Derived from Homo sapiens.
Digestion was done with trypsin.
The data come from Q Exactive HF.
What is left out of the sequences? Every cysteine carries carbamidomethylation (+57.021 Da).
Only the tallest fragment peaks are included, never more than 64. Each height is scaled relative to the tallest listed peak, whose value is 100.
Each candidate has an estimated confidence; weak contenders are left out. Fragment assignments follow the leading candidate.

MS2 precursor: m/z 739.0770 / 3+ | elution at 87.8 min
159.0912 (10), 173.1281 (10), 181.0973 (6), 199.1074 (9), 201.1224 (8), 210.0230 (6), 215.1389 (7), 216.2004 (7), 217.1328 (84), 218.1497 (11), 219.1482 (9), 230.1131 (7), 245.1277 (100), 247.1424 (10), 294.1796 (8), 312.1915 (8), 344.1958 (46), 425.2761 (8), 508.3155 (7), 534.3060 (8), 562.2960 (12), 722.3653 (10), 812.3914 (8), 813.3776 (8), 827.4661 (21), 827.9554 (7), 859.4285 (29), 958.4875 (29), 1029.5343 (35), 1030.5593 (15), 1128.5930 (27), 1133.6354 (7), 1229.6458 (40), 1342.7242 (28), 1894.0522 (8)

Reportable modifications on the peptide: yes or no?
None.

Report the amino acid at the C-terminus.
K, lysine.

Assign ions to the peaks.
218.1497  y2 +AK
722.3653  y6
859.4285  y7 +H
958.4875  y8 +V
1029.5343  y9 +A
1128.5930  y10 +V
1229.6458  y11 +T
1342.7242  y12 +L
827.4661  y15(2+) +PTL
245.1277  b2 +PF
344.1958  b3 +V
562.2960  b5 +FA
201.1224  y2-17
217.1328  a2
534.3060  a5
181.0973  int(PT-18)
199.1074  int(PT)
215.1389  int(TL)
219.1482  int(FV-28)
247.1424  int(FV)
294.1796  int(PTL-18)
312.1915  int(PTL)
425.2761  int(PTLL)

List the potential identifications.
#1 PFVFAPTLLTVAVHFEEVAK 0.99

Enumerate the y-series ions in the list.
y2, y6, y7, y8, y9, y10, y11, y12 and y15.

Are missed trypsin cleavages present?
No.